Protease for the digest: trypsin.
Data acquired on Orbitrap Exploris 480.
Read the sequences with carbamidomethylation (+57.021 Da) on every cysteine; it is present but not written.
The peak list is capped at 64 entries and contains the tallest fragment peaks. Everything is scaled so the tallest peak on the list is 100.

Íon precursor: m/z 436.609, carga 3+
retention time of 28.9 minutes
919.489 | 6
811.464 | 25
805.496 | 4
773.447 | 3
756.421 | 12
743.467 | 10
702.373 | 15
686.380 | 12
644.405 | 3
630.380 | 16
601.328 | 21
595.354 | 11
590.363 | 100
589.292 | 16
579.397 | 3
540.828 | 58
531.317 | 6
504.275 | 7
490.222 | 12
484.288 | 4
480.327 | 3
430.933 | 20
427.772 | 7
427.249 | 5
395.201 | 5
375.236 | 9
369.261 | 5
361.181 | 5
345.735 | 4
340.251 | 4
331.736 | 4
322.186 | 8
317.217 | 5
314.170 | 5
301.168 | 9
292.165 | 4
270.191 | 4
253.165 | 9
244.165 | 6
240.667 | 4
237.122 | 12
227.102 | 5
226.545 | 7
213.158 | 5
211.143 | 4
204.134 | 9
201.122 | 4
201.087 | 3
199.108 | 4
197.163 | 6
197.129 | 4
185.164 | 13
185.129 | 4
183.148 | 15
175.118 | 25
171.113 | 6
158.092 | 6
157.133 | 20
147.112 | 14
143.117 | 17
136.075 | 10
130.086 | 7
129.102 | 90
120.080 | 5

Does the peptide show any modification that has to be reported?
Negative.

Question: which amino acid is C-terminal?
Arginine (R).

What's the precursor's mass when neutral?
1306.805 Da [(m/z − 1.00728) × 3].

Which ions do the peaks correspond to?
{"175.118": "y1 +R", "375.236": "y3 +SL", "504.275": "y4 +E", "601.328": "y5 +P", "301.168": "y5(2+)", "811.464": "y7 +PL", "484.288": "y8(2+) +R", "540.828": "y9(2+) +L", "590.363": "y10(2+) +V", "158.092": "y1-NH3", "270.191": "y2-H2O", "292.165": "y5-H2O(2+)", "211.143": "b2-NH3", "480.327": "b4-NH3", "240.667": "b4-NH3(2+)", "345.735": "b6-NH3(2+)", "430.933": "precursor-NH3(3+)", "369.261": "internal VLR"}

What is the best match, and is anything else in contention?
KVLRPLPESLR - 99%

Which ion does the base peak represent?
The identity of the m/z 590.363 peak is y10(2+): the last 10 residues (VLRPLPESLR), charge 2+.

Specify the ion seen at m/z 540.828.
m/z 540.828 is assigned as y9(2+), that is, the last 9 residues (LRPLPESLR), charge 2+.

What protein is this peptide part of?
Membrane-associated Zn-dependent protease (Ferpe_0697, H9UBC7), residues 316 to 326.

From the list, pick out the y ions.
y1, y3, y4, y5, y7, y8, y9 and y10.